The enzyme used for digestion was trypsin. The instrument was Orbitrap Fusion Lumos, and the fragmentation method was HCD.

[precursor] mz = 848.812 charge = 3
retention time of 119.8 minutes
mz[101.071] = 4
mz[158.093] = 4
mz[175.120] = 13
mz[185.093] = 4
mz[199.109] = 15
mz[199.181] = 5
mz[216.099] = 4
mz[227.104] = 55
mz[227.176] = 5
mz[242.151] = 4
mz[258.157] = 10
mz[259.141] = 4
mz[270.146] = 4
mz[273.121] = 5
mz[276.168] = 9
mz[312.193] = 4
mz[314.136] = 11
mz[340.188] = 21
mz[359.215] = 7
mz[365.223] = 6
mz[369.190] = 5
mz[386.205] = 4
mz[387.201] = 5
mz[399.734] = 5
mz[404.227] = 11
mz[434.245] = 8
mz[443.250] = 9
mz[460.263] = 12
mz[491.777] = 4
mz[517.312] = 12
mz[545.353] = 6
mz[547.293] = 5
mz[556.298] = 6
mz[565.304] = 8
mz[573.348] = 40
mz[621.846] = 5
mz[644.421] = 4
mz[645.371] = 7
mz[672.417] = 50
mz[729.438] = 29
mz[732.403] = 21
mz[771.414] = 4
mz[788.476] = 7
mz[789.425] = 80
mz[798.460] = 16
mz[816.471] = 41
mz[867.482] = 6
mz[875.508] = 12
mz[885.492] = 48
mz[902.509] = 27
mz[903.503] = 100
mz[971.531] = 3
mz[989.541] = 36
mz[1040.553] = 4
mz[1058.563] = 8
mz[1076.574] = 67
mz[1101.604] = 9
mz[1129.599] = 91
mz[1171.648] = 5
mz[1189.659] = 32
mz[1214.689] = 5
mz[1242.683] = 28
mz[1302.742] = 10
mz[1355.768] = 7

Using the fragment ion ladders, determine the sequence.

Taking the precursor at m/z 848.812 with its charge of 3+, we get a neutral mass of 2543.414 Da.

The y ladder begins at 19.018 (water plus a proton) and is read from the C-terminus:
y1 175.120: +156.102 = R
y2 276.168: +101.048 = T
y3 404.227: +128.059 = Q
y4 517.312: +113.085 = L/I
y5 645.371: +128.059 = Q
y6 732.403: +87.032 = S
y7 789.425: +57.022 = G
y8 902.509: +113.084 = L/I
y9 989.541: +87.032 = S
y10 1076.574: +87.033 = S
y11 1189.659: +113.085 = L/I
y12 1302.742: +113.083 = L/I
From the last y ion to the intact peptide (MH+): 1241.68 = a gap, left open

Series: b; read from: N-terminus; start: a proton (1.007):
b1 359.215: +358.208 = E with the terminal +229.16
b2 460.263: +101.048 = T
b3 573.348: +113.085 = L/I
b4 672.417: +99.069 = V
b5 729.438: +57.021 = G
b6 816.471: +87.033 = S
b7 903.503: +87.032 = S
b9 1129.599: +226.096 = a gap, perhaps E + P
b10 1242.683: +113.084 = L/I
b11 1355.768: +113.085 = L/I

Together the steps give [+229.1629]-ETLVGSS[226.096]LLLSSLGSQLQTR, with each open stretch written as its mass. Any L could be I.

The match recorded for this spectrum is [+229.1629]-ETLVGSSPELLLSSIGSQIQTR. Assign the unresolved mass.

- PE: calculated 226.095, observed 226.096
The peptide's calculated mass is 2543.401 Da.

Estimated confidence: 0.99
Matched peaks: 175.12 = y1, 276.17 = y2, 404.23 = y3, 517.31 = y4, 645.37 = y5, 732.40 = y6, 789.43 = y7, 902.51 = y8, 989.54 = y9, 1076.57 = y10, 1189.66 = y11, 1302.74 = y12, 359.22 = b1, 460.26 = b2, 573.35 = b3, 672.42 = b4, 729.44 = b5, 816.47 = b6, 903.50 = b7, 1129.60 = b9, 1242.68 = b10, 1355.77 = b11, 158.09 = y1-NH3, 258.16 = y2-H2O, 259.14 = y2-NH3, 387.20 = y3-NH3, 771.41 = y7-H2O, 971.53 = y9-H2O, 1058.56 = y10-H2O, 1171.65 = y11-H2O, 798.46 = b6-H2O, 885.49 = b7-H2O, 545.35 = a3, 644.42 = a4, 788.48 = a6, 875.51 = a7, 1101.60 = a9, 1214.69 = a10, 185.09 = int SP, 199.11 = int PE-CO, 199.18 = int LL-CO, 216.10 = int SQ, 227.10 = int PE, 227.18 = int LL, 242.15 = int QI, 273.12 = int GSQ, 314.14 = int SPE, 340.19 = int PEL, 386.21 = int IGSQ, 101.07 = immonium Q